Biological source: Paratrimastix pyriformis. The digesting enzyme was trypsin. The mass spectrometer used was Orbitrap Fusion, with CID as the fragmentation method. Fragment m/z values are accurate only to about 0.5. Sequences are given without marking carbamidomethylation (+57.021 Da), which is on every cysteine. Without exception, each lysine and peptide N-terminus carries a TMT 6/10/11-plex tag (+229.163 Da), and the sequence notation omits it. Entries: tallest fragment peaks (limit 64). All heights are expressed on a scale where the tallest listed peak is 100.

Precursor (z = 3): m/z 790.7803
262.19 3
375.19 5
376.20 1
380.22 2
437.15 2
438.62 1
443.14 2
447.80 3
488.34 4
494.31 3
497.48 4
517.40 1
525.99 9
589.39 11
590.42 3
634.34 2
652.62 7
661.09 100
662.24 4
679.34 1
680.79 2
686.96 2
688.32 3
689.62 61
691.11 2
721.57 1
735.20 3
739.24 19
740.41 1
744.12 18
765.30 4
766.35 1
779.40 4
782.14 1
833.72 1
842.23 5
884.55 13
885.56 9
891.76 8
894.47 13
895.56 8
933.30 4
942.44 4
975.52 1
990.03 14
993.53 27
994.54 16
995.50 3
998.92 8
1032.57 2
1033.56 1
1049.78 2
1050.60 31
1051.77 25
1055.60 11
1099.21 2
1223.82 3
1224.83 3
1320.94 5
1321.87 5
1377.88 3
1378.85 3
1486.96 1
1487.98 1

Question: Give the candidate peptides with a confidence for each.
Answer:
- YTGTLEVGPPQNPVVTIISR (very strong, 99%)

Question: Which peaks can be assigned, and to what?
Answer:
  262.19 y2
  375.19 y3
  488.34 y4
  589.39 y5
  688.32 y6
  884.55 y8
  1223.82 y11
  1320.94 y12
  661.09 y12²⁺
  1377.88 y13
  689.62 y13²⁺
  739.24 y14²⁺
  494.31 b2
  894.47 b6
  447.80 b6²⁺
  993.53 b7
  1050.60 b8
  525.99 b8²⁺
  686.96 b11²⁺
  744.12 b12²⁺
  842.23 b14²⁺
  891.76 b15²⁺
  998.92 b17²⁺
  990.03 y19²⁺ or b17-H2O²⁺
  376.20 y3+i
  590.42 y5+i
  885.56 y8+i
  895.56 b6+i
  994.54 b7+i
  1051.77 b8+i
  1224.83 y11+i
  1321.87 y12+i
  1378.85 y13+i

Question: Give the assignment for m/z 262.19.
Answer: The ion y2 gives the peak at m/z 262.19; it corresponds to the last 2 residues (SR), charge 1+.

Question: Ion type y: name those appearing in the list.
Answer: y2, y3, y4, y5, y6, y8, y11, y12, y13 and y14.

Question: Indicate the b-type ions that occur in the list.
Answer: b2, b6, b7, b8, b11, b12, b14, b15 and b17.